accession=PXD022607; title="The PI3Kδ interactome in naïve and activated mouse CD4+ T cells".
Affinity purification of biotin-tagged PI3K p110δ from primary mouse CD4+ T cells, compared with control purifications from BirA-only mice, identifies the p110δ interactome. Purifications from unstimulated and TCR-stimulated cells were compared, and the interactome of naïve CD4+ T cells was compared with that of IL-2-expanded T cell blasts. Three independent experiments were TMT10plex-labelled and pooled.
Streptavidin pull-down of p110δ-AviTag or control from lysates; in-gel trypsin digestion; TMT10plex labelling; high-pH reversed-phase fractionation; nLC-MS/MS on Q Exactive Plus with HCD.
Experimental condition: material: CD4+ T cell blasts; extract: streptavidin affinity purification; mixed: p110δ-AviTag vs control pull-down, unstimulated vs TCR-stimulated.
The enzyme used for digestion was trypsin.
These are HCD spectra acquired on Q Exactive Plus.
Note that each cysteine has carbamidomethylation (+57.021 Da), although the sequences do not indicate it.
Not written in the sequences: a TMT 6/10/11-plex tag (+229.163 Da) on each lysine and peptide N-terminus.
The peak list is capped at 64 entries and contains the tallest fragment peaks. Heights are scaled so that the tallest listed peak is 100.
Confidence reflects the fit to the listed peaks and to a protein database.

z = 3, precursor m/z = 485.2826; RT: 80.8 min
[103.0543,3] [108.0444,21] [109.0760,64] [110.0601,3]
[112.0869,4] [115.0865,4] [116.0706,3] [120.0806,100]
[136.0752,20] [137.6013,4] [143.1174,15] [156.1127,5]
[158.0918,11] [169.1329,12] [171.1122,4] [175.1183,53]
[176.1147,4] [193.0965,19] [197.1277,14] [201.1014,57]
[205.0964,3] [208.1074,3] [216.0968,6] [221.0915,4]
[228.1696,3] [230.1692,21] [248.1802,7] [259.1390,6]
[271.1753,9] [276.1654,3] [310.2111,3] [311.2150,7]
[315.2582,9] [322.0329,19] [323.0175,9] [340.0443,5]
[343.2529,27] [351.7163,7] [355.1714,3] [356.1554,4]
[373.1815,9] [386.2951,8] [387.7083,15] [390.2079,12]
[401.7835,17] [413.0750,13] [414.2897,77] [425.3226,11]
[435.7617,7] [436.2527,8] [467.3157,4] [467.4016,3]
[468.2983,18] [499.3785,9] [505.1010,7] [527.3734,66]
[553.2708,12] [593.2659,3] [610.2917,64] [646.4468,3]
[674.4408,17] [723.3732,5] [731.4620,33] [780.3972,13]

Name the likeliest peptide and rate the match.
LAIFGIGYNTR
P(correct): 0.99

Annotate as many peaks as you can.
m/z 120.0806: imm F
m/z 414.2897: b2
m/z 527.3734: b3
m/z 610.2917: y5
m/z 175.1183: y1
m/z 731.4620: b5
m/z 343.2529: b1
m/z 230.1692: tag ion
m/z 136.0752: imm Y
m/z 193.0965: internal GY-CO
m/z 674.4408: b4
m/z 143.1174: internal GI-CO
m/z 780.3972: y7
m/z 553.2708: y4
m/z 390.2079: y3
m/z 158.0918: y1-NH3
m/z 315.2582: a1
m/z 499.3785: a3
m/z 373.1815: y3-NH3
m/z 386.2951: a2
m/z 259.1390: y2-NH3
m/z 216.0968: internal NT
m/z 723.3732: y6
m/z 221.0915: internal GY
m/z 112.0869: imm R-NH3
m/z 171.1122: internal GI
m/z 205.0964: internal FG
m/z 646.4468: a4
m/z 276.1654: y2
m/z 593.2659: y5-NH3